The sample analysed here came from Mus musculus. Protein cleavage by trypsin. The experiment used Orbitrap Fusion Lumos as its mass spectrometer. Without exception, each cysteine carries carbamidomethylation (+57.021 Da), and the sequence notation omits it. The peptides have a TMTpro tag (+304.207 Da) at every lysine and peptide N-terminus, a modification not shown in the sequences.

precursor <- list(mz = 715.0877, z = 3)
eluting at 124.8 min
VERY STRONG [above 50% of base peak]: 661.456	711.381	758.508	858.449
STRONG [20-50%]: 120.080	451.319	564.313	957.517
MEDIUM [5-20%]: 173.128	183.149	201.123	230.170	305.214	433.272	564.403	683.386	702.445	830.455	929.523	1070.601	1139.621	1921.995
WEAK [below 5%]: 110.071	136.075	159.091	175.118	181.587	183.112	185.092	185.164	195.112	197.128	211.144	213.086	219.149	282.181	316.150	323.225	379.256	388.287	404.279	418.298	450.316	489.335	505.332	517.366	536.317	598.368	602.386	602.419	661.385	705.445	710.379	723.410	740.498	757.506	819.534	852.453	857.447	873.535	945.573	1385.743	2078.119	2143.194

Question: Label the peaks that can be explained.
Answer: y(1) (451.32), y(2) (564.40), y(3) (661.46), y(4) (758.51), y(5) (873.54), b(1) (433.27), b(2) (564.31), b(3) (711.38), b(4) (858.45), b(5) (957.52), b(6) (1070.60), b(9) (1385.74), y(4)-H2O (740.50), b(7)-H2O (1139.62), a(2) (536.32), a(3) (683.39), a(4) (830.46), a(5) (929.52), internal IS-CO (173.13), internal IS-H2O (183.11), internal PI-CO (183.15), internal DP-CO (185.09), internal PP (195.11), internal IS (201.12), internal PI (211.14), internal DP (213.09), internal SLD (316.15), imm(F) (120.08), whole tag (305.21)

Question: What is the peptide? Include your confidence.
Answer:
  QMFFVISLDPPIK, probability 99%

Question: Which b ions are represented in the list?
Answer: b1, b2, b3, b4, b5, b6 and b9.

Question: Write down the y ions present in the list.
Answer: y1, y2, y3, y4 and y5.

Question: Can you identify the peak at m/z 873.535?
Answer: The ion y(5) gives the peak at m/z 873.535; it corresponds to the last 5 residues (DPPIK), charge 1+.

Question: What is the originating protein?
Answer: FACT complex subunit SSRP1 (Ssrp1, Q08943), residues 252 to 264.